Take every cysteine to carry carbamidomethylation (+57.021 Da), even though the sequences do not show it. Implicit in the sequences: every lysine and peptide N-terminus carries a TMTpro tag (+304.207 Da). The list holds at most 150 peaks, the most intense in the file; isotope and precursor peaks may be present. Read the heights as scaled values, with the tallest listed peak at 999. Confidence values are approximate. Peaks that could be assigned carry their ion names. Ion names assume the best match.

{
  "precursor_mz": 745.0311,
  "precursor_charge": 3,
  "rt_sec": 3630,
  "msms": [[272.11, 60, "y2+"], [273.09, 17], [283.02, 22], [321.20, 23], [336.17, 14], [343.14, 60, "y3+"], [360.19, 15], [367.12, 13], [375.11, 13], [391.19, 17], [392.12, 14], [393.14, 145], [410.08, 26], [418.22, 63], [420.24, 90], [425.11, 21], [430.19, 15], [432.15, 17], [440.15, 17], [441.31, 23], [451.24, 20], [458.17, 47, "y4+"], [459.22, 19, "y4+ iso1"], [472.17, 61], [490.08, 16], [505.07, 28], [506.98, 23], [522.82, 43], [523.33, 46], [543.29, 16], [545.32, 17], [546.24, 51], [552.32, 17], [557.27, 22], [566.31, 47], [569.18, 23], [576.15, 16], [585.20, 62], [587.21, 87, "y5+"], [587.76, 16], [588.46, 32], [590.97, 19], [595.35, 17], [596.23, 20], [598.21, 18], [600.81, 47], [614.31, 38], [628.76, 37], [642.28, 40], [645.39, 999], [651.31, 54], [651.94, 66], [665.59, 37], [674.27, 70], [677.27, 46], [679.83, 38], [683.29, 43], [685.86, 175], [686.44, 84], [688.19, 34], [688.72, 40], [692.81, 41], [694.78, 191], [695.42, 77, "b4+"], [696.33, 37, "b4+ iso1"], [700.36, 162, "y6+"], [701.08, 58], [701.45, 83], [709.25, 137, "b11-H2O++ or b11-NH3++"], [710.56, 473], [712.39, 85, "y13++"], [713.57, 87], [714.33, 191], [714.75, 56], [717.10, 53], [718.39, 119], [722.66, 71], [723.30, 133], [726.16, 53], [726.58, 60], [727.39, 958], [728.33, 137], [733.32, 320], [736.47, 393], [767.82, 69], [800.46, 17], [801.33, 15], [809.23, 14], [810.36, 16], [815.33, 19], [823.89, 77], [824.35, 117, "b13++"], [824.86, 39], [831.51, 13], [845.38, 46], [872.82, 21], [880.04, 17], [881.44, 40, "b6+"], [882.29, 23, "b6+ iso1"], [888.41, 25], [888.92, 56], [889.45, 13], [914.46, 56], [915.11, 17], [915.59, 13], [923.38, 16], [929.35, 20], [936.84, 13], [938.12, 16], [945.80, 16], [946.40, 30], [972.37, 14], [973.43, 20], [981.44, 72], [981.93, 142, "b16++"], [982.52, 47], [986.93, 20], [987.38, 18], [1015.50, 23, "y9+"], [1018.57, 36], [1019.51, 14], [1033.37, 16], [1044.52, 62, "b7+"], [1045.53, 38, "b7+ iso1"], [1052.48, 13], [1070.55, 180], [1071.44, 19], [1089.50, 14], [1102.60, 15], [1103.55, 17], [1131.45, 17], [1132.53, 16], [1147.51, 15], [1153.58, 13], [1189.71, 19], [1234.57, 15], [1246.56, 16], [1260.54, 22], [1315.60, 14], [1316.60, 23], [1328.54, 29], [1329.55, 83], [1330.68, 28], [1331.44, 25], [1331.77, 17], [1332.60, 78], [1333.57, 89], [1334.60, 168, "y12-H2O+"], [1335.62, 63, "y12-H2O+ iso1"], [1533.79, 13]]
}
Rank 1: TTTSDAYSSTDVIEDAPR, probability 90%
Molecular formula: C87[13C]7H150N22[15N]2O38
Monoisotopic mass: 2232.0718 Da
Share of listed intensity explained: 15%
Source protein: Fatty acid desaturase, Delta-9 fatty acid desaturase (KY5_3331, A0A291Q9H4)
Residues: 2-19
Stretches of unproven order: T1-S4, T10-V12, P17-R18

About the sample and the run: Sample source (organism): Streptomyces formicae. The study examines how the formicamycin biosynthetic gene cluster in Streptomyces formicae is regulated by its pathway-specific regulators, including the redox-sensitive MarR-family repressor ForJ. Whole-cell proteomics compared wild type with a forJ deletion mutant grown on solid medium, using TMT16plex multiplexing with high-pH reversed-phase fractionation. The sample: material: whole-cell biomass; medium: SFM agar; time: 5 days growth. enzyme=trypsin. The instrument was Orbitrap Eclipse, and the fragmentation method was CID. Fragment tolerance: 0.5 m/z.